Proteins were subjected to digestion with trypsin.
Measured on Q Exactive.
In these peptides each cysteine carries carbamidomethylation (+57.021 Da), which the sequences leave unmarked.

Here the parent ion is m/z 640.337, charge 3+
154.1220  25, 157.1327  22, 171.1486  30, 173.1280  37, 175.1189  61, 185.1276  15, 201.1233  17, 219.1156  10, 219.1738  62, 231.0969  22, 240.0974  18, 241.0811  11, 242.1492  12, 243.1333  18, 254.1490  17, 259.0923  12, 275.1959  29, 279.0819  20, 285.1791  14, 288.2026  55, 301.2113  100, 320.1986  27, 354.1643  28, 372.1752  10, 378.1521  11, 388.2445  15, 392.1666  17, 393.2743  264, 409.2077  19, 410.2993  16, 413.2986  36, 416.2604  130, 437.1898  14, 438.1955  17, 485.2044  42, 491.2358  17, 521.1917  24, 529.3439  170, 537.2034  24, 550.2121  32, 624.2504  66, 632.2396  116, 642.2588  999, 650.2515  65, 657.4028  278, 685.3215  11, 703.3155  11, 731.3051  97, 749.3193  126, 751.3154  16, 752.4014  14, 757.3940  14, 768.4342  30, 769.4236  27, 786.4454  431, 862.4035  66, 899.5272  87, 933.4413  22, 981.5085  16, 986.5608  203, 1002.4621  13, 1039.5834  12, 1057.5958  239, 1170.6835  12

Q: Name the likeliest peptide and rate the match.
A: EELMM[Oxidation]VLASLEQLQIR 95%

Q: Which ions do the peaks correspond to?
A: 157.1327 is int. LA-CO, 173.1280 is int. SL-CO, 175.1189 is y1, 185.1276 is int. LA, 201.1233 is int. SL, 231.0969 is a2, 241.0811 is b2-H2O, 242.1492 is int. QL, 243.1333 is int. EL, 259.0923 is b2, 279.0819 is int. MM[Oxidation], 288.2026 is y2, 354.1643 is b3-H2O, 372.1752 is b3, 378.1521 is int. MM[Oxidation]V, 392.1666 is int. LMM[Oxidation], 416.2604 is y3, 485.2044 is b4-H2O, 491.2358 is int. LMM[Oxidation]V, 529.3439 is y4, 632.2396 is b5-H2O, 650.2515 is b5, 657.4028 is y5, 685.3215 is b6-CH4SO, 731.3051 is b6-H2O, 749.3193 is b6, 768.4342 is y6-H2O, 769.4236 is y6-NH3, 786.4454 is y6, 862.4035 is b7, 899.5272 is y7, 933.4413 is b8, 986.5608 is y8, 1002.4621 is b9-H2O, 1039.5834 is y9-H2O, 1057.5958 is y9, 1170.6835 is y10

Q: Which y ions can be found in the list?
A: y1, y2, y3, y4, y5, y6, y7, y8, y9 and y10.

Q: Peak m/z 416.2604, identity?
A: The ion y3 accounts for m/z 416.2604: the last 3 residues (QIR), charge 1+.